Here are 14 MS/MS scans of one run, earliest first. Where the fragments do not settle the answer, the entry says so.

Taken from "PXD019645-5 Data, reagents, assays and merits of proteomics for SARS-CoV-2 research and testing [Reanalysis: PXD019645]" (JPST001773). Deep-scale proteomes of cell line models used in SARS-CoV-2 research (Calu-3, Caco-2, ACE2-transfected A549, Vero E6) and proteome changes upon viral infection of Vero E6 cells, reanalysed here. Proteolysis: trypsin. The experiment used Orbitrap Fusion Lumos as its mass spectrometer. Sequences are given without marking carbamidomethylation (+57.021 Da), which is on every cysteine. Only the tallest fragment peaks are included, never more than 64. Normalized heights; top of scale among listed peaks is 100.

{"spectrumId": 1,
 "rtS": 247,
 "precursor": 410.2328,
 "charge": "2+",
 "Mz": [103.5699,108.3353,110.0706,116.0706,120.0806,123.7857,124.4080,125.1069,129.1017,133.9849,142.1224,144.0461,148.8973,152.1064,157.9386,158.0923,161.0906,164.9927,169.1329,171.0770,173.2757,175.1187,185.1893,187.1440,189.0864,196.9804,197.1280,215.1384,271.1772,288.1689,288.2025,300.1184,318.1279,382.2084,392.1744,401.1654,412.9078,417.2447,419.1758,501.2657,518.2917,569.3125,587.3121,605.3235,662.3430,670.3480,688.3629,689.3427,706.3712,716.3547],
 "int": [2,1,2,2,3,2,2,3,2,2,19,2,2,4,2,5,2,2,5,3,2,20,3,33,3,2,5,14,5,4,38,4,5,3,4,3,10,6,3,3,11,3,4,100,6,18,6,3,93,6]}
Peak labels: {"y1-NH3": 158.0923, "int TS-CO": 161.0906, "int TS-H2O": 171.0770, "y1": 175.1187, "a2": 187.1440, "int TS": 189.0864, "b2-H2O": 197.1280, "b2": 215.1384, "y2-NH3": 271.1772, "y2": 288.2025, "int STE-H2O": 300.1184, "int STE": 318.1279, "y3": 417.2447, "int TSTE": 419.1758, "y4-NH3": 501.2657, "y4": 518.2917, "y5-H2O": 587.3121, "y5": 605.3235, "y6-H2O": 688.3629, "y6-NH3": 689.3427, "y6": 706.3712}
Proposed sequence: ITSTEIR
Confidence: high

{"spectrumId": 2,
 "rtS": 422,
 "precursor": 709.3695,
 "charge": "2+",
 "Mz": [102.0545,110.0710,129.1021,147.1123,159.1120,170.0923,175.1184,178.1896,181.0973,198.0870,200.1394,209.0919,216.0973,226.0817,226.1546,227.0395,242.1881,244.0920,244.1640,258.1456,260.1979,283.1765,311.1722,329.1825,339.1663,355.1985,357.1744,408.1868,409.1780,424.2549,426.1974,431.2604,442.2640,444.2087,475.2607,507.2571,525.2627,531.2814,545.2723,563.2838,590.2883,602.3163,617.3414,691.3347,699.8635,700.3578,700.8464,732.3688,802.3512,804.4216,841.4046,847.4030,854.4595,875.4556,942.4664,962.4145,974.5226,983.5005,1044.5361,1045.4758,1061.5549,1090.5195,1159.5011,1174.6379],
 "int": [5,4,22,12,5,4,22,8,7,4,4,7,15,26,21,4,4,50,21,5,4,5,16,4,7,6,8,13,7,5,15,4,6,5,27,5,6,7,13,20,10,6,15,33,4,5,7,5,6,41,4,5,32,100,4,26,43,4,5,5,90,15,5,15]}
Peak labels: {"a1": 102.0545, "y1": 175.1184, "a2": 216.0973, "b2-H2O": 226.0817, "b2": 244.0920, "int SVA": 258.1456, "a3": 329.1825, "b3-H2O": 339.1663, "b3": 357.1744, "b4-H2O": 426.1974, "b4": 444.2087, "y4": 475.2607, "b5-H2O": 525.2627, "y10(2+)": 531.2814, "y5": 590.2883, "y6": 691.3347, "prec-H2O(2+)": 700.3578, "prec-NH3(2+)": 700.8464, "y7": 804.4216, "y8": 875.4556, "y9": 974.5226, "y10-NH3": 1044.5361, "y10": 1061.5549, "y11": 1174.6379}
Proposed sequence: ENISVALTDGKDR
Confidence: high

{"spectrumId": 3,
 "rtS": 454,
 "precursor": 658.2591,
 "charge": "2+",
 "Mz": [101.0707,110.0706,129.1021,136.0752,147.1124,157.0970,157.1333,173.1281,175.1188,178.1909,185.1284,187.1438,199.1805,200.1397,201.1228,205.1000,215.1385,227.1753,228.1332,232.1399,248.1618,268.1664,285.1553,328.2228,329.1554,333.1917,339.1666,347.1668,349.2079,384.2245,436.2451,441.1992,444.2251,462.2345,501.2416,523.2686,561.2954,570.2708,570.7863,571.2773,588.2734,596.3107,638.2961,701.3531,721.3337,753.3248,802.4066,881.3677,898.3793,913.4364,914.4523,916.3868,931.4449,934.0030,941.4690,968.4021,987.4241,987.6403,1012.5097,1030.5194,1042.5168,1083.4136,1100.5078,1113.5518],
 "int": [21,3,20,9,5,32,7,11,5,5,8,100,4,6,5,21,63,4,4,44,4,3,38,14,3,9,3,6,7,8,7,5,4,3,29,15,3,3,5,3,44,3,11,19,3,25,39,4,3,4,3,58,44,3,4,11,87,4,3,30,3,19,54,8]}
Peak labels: {"y1-H2O": 129.1021, "y1": 147.1124, "a2": 205.1000, "y2": 333.1917, "y3-H2O": 444.2251, "y3": 462.2345, "y4": 561.2954, "y5": 721.3337, "y6": 881.3677, "y7": 968.4021, "y8": 1083.4136}
Proposed sequence: TMDSCCVEWK
Confidence: fairly high

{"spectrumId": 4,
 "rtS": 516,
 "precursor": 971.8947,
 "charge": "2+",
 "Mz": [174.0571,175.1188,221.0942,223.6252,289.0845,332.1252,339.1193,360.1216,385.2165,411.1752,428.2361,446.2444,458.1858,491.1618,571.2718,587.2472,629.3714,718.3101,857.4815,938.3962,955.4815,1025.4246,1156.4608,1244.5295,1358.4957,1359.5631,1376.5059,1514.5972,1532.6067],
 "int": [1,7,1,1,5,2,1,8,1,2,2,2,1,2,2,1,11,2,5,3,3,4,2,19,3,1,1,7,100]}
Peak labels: nothing assigned
Proposed sequence: unknown

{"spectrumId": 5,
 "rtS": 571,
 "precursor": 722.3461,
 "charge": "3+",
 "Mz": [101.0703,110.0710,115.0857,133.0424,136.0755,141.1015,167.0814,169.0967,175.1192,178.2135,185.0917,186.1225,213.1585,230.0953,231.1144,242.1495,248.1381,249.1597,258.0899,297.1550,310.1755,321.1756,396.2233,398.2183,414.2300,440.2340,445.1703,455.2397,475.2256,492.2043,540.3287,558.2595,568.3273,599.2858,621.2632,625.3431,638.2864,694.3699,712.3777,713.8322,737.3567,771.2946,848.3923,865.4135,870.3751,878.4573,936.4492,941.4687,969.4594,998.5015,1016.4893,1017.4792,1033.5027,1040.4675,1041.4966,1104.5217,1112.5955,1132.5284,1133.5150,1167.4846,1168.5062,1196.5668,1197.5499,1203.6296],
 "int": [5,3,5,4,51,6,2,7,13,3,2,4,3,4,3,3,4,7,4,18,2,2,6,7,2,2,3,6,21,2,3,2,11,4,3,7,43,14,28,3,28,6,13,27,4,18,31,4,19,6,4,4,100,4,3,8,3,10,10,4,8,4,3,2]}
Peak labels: {"imm Q": 101.0703, "imm H": 110.0710, "imm C(cam)": 133.0424, "imm Y": 136.0755, "int PA-CO": 141.1015, "int SP-H2O": 167.0814, "int PA": 169.0967, "y1": 175.1192, "int SP": 185.0917, "int PC-CO": 230.0953, "int PC": 258.0899, "int PAQ": 297.1550, "int PAQV": 396.2233, "b3": 398.2183, "b4": 455.2397, "y4": 475.2256, "a5": 540.3287, "b5": 568.3273, "y5-NH3": 621.2632, "b6": 625.3431, "y5": 638.2864, "b7-H2O": 694.3699, "b7": 712.3777, "y6": 737.3567, "y7-NH3": 848.3923, "y7": 865.4135, "y8": 936.4492, "a9": 941.4687, "b9": 969.4594, "y9-NH3": 1016.4893, "y18-H2O(2+)": 1017.4792, "y9": 1033.5027, "a10": 1104.5217, "b10": 1132.5284, "y10": 1196.5668}
Proposed sequence: IFHGIGSPCYPAQVYGQDR
Confidence: high

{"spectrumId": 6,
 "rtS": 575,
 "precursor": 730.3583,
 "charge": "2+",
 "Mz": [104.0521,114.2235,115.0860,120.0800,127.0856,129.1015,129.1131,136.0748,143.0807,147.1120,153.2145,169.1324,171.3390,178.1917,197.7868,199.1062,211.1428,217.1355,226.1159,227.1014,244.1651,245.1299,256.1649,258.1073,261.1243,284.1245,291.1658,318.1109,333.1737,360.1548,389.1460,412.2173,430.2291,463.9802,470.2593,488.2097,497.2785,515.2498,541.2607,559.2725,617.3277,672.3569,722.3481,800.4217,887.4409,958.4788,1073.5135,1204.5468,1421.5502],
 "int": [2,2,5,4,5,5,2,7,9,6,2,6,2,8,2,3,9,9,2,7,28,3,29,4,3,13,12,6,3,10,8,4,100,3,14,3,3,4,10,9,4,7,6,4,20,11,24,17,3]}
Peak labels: {"imm M": 104.0521, "a2": 115.0860, "y1-H2O": 129.1015, "b2": 143.0807, "y1": 147.1120, "int EP-CO": 199.1062, "int LM-CO": 217.1355, "int EP": 227.1014, "int LM": 245.1299, "b3": 256.1649, "int EPG": 284.1245, "int MDA": 318.1109, "y3": 333.1737, "int LMD": 360.1548, "y4-H2O": 412.2173, "y4": 430.2291, "y5-H2O": 541.2607, "y5": 559.2725, "y6": 672.3569, "y7": 800.4217, "y8": 887.4409, "y9": 958.4788, "y10": 1073.5135, "y11": 1204.5468}
Proposed sequence: AALMDASQLEPGEK
Confidence: high

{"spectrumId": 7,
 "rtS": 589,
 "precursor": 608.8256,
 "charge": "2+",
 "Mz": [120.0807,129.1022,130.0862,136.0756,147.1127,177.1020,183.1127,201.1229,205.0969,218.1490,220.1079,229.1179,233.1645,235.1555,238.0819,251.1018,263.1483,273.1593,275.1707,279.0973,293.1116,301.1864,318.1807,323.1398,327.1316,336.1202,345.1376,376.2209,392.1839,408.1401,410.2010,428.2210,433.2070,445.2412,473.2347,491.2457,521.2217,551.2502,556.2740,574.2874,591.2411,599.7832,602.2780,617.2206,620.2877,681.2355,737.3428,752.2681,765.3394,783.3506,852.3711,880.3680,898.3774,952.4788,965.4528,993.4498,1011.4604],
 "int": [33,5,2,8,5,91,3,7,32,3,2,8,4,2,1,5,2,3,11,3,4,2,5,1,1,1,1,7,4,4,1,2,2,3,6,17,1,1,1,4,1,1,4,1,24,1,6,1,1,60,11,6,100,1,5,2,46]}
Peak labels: nothing assigned
Proposed sequence: not identified

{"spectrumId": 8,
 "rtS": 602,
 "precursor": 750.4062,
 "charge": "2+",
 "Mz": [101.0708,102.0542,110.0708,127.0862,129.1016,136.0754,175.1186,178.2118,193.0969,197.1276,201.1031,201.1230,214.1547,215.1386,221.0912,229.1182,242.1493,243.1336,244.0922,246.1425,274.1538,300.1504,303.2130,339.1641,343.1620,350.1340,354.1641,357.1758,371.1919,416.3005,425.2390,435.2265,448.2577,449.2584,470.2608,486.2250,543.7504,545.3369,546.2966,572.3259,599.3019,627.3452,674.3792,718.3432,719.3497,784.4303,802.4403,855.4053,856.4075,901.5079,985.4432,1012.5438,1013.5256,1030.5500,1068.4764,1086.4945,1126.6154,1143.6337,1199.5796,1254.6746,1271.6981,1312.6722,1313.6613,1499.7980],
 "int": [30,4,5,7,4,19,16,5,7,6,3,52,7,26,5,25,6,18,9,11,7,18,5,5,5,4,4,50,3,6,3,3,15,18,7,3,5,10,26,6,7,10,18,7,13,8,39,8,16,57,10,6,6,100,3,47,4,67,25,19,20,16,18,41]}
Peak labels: {"imm Q": 101.0708, "imm E": 102.0542, "y1": 175.1186, "a2": 201.1230, "int LQ-CO": 214.1547, "int IE-CO": 215.1386, "b2": 229.1182, "int LQ": 242.1493, "int IE": 243.1336, "y2": 303.2130, "b3-H2O": 339.1641, "b3": 357.1758, "int QIE": 371.1919, "y3": 416.3005, "b4": 470.2608, "y4": 545.3369, "y9(2+)": 572.3259, "b5": 599.3019, "y10-H2O(2+)": 627.3452, "y5": 674.3792, "y6-H2O": 784.4303, "y6": 802.4403, "y7": 901.5079, "y8-H2O": 1012.5438, "y8-NH3": 1013.5256, "y8": 1030.5500, "y9-NH3": 1126.6154, "y9": 1143.6337, "y10-NH3": 1254.6746, "y10": 1271.6981, "prec": 1499.7980}
Proposed sequence: DLQIEVQEELKR
Confidence: high

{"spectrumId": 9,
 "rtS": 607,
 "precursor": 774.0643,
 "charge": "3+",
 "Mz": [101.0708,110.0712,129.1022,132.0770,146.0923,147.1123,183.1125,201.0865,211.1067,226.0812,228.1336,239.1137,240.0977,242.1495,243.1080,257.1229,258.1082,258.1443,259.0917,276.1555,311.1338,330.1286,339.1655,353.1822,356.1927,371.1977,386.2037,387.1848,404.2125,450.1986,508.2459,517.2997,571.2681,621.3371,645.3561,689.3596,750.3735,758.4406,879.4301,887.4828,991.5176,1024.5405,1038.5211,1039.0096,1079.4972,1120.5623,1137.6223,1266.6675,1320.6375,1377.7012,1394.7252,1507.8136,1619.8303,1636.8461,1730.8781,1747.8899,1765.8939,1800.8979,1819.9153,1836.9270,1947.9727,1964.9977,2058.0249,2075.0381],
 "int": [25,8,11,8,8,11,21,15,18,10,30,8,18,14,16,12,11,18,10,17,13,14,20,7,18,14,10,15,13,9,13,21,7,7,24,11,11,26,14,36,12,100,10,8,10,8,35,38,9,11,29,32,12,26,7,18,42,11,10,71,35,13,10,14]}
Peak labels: {"imm Q": 101.0708, "imm H": 110.0712, "y1-H2O": 129.1022, "y1": 147.1123, "int AE": 201.0865, "b2-NH3": 211.1067, "b2": 228.1336, "int QE-H2O": 240.0977, "int LQ": 242.1495, "int NQ": 243.1080, "int QQ": 257.1229, "int QE": 258.1082, "y2-H2O": 258.1443, "int EE": 259.0917, "y2": 276.1555, "int AEE": 330.1286, "b3-NH3": 339.1655, "b3": 356.1927, "y3-H2O": 386.2037, "y3-NH3": 387.1848, "y3": 404.2125, "y4": 517.2997, "y5": 645.3561, "y11-NH3(2+)": 689.3596, "y6": 758.4406, "y7": 887.4828, "y8": 1024.5405, "y17-NH3(2+)": 1038.5211, "y9": 1137.6223, "y10": 1266.6675, "y11-NH3": 1377.7012, "y11": 1394.7252, "y12": 1507.8136, "y13-NH3": 1619.8303, "y13": 1636.8461, "y14-H2O": 1747.8899, "y14": 1765.8939, "y15-NH3": 1819.9153, "y15": 1836.9270, "y16-NH3": 1947.9727, "y16": 1964.9977, "y17-H2O": 2075.0381}
Proposed sequence: LNQQAEELQEIHEIQLQEK
Confidence: high

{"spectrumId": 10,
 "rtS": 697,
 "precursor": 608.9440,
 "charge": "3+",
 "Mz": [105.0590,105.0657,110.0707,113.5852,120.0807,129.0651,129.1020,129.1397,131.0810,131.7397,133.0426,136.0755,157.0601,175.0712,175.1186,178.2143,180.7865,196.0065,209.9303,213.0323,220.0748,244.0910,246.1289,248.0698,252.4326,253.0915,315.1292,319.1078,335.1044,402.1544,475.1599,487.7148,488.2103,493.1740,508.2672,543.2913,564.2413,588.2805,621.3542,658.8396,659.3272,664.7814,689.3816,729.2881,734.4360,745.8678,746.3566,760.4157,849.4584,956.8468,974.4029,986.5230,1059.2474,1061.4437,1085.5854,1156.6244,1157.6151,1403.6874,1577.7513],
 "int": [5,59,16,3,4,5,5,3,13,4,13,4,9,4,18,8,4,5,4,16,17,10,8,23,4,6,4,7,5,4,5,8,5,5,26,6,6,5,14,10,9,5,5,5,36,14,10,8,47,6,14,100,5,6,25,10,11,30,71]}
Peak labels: {"imm H": 110.0707, "imm F": 120.0807, "imm C(cam)": 133.0426, "int SS-H2O": 157.0601, "int SS": 175.0712, "y1": 175.1186, "a2": 220.0748, "b2": 248.0698, "int HD": 253.0915, "int SCA": 319.1078, "b3": 335.1044, "y3": 508.2672, "y8(2+)": 543.2913, "y4": 621.3542, "y10(2+)": 658.8396, "y5": 734.4360, "y12(2+)": 745.8678, "y6": 849.4584, "y7": 986.5230, "y8": 1085.5854, "y9": 1156.6244, "y11": 1403.6874, "y13": 1577.7513}
Proposed sequence: SCSSSCAVHDLIFWR
Confidence: high

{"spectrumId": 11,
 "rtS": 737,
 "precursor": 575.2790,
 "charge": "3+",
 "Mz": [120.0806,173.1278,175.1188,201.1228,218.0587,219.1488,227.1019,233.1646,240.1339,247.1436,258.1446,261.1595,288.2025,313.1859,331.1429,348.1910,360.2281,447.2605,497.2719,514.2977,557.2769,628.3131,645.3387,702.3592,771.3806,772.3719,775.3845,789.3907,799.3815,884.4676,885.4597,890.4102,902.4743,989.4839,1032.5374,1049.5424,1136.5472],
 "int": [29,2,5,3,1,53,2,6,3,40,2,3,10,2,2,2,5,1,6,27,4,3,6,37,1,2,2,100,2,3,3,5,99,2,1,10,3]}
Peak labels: {"imm F": 120.0806, "y1": 175.1188, "b3-H2O": 240.1339, "b3": 258.1446, "y5": 557.2769, "y6": 628.3131, "y7": 775.3845, "y8": 890.4102, "y9": 989.4839, "y10": 1136.5472}
Proposed sequence: ASVCGIFVDFASASHR
Confidence: fairly high

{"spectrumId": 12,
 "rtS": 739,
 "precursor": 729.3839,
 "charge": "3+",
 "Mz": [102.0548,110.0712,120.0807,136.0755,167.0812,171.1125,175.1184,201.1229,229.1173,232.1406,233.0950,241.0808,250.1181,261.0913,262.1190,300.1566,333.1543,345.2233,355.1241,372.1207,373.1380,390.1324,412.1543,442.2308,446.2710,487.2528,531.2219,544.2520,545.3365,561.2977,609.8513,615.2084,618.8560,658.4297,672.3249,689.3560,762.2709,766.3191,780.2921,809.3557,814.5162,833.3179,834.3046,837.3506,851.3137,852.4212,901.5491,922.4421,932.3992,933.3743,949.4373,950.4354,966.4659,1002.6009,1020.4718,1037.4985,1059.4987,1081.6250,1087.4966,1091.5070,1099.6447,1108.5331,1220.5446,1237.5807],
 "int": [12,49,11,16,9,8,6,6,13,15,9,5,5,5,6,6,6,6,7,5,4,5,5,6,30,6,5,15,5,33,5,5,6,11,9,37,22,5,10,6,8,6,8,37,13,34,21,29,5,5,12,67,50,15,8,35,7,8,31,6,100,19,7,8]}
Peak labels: {"imm H": 110.0712, "imm F": 120.0807, "y1": 175.1184, "y2": 232.1406, "int PTSGV": 442.2308, "y4": 446.2710, "b9(2+)": 544.2520, "y5": 545.3365, "y12-H2O(2+)": 609.8513, "y12(2+)": 618.8560, "y6": 658.4297, "b6": 766.3191, "a7": 809.3557, "y8": 814.5162, "b7": 837.3506, "y9": 901.5491, "a8": 922.4421, "b8": 950.4354, "y10": 1002.6009, "a9": 1059.4987, "y11-H2O": 1081.6250, "b9": 1087.4966, "y11": 1099.6447}
Proposed sequence: DRTDMFAIHPTSGVIVLTGR
Confidence: high

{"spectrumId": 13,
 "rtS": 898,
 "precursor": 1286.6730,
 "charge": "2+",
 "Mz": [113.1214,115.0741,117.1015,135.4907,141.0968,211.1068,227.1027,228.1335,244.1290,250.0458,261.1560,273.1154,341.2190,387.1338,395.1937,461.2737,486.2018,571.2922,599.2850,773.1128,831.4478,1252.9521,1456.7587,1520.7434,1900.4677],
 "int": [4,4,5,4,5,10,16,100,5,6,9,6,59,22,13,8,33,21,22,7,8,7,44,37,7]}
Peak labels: {"b2-NH3": 211.1068, "int PE": 227.1027, "b2": 228.1335, "y2-NH3": 244.1290, "y2": 261.1560, "b3": 341.2190, "int PEC": 387.1338, "y4": 461.2737, "int PECV": 486.2018, "int PECVL": 599.2850, "y7": 831.4478, "y14-CH4SO": 1456.7587, "y14": 1520.7434}
Proposed sequence: VQILPECVLPSTM[+15.9949]SAVQLESLNK
Confidence: fairly high

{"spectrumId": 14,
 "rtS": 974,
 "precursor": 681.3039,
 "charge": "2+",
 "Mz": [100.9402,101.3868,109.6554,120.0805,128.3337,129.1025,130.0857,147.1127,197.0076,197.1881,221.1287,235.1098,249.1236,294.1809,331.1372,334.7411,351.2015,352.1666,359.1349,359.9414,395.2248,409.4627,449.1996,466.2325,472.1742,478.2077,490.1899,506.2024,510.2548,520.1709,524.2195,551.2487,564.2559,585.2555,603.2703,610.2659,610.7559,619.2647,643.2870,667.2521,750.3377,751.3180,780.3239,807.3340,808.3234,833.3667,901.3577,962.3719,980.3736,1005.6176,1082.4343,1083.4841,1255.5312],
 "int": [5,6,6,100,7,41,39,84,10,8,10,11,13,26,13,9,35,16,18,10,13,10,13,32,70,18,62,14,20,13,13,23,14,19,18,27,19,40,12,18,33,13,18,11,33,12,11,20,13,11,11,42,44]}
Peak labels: nothing assigned
Proposed sequence: no peptide assigned